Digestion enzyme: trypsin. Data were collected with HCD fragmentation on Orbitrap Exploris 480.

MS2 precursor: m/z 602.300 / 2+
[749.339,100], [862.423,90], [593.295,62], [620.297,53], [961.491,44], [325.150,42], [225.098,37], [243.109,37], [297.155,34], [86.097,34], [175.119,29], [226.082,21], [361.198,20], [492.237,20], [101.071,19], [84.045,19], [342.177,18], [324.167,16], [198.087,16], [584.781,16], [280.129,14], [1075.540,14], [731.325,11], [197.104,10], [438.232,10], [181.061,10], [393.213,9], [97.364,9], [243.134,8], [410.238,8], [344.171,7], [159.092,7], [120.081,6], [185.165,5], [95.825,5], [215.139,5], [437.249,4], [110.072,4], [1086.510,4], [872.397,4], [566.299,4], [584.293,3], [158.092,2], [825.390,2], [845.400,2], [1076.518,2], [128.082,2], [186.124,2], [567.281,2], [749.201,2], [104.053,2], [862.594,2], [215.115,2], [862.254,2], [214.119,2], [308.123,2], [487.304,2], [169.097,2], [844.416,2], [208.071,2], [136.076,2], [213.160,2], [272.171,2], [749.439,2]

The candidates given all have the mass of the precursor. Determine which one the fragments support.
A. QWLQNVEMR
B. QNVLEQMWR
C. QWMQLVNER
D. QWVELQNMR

QNVLEQMWR, choice B.

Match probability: 99%
Fragment matches: 84.045 [imm(E-H2O)] | 86.097 [imm(L/I)] | 101.071 [a1] | 104.053 [imm(M)] | 158.092 [y1-NH3] | 159.092 [imm(W)] | 175.119 [y1] | 185.165 [int VL-CO] | 186.124 [int NV-CO] | 213.160 [int VL] | 214.119 [int NV] | 215.115 [a2] | 215.139 [int LE-CO] | 225.098 [b2-H2O] | 226.082 [b2-NH3] | 243.109 [b2] | 243.134 [int LE] | 324.167 [b3-H2O] | 325.150 [b3-NH3] | 342.177 [b3] | 344.171 [y2-NH3] | 361.198 [y2] | 437.249 [b4-H2O] | 438.232 [b4-NH3] | 492.237 [y3] | 567.281 [b5-NH3] | 593.295 [precursor-H2O^2] | 620.297 [y4] | 731.325 [y5-H2O] | 749.339 [y5] | 825.390 [b7-H2O] | 844.416 [y6-H2O] | 845.400 [y6-NH3] | 862.423 [y6] | 961.491 [y7] | 1075.540 [y8]